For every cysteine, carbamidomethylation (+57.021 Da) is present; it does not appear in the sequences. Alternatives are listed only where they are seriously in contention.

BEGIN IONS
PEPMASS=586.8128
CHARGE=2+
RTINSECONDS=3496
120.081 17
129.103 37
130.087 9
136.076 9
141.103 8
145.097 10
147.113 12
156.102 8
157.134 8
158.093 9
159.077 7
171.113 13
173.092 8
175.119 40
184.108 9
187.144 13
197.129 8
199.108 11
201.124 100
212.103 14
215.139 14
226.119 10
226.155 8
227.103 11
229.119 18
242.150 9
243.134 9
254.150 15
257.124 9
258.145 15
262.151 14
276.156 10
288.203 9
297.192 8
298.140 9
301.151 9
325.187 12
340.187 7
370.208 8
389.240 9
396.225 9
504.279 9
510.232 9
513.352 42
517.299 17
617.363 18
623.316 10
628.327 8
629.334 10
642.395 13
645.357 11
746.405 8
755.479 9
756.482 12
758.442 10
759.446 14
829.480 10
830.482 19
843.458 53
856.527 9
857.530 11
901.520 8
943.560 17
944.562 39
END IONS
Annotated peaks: 175.119 (y1+ +R); 262.151 (y2+ +S); 504.279 (y4+ +LE); 617.363 (y5+ +I); 746.405 (y6+ +E); 843.458 (y7+ +P); 215.139 (b2+ +IT); 158.093 (y1-NH3+); 197.129 (b2-H2O+); 187.144 (a2+)
Best hit: ITDPEILESR
How sure: 99%
Close rivals: none found
Mass error: +2.2 ppm
Cleavages seen: 7 of 9
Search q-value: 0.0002
Protein: 5-oxoprolinase (Oplah, Q8K010)
Position in protein: 1145-1154
Measured neutral mass: 1171.611 Da
Order not shown by the fragments: I1-T2, L7-E8
Another precursor seems to contribute: DISTLEPLKR, charge 2, m/z 586.34; its peaks: 229.119 (b2+); 513.352 (y4+); 642.395 (y5+); 755.479 (y6+); 856.527 (y7+); 943.560 (y8+)

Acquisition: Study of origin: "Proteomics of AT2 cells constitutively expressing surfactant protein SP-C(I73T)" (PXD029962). Organism(s): Mus musculus. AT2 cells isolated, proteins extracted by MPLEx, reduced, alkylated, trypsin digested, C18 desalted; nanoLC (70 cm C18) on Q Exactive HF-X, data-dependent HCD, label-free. Recorded for this sample: strain: C57BL/6J; material: isolated lung alveolar type 2 cells; genotype: Sftpc I73T knock-in (I73T/CreERT). The proteins underwent trypsin digestion. Frag. method: HCD.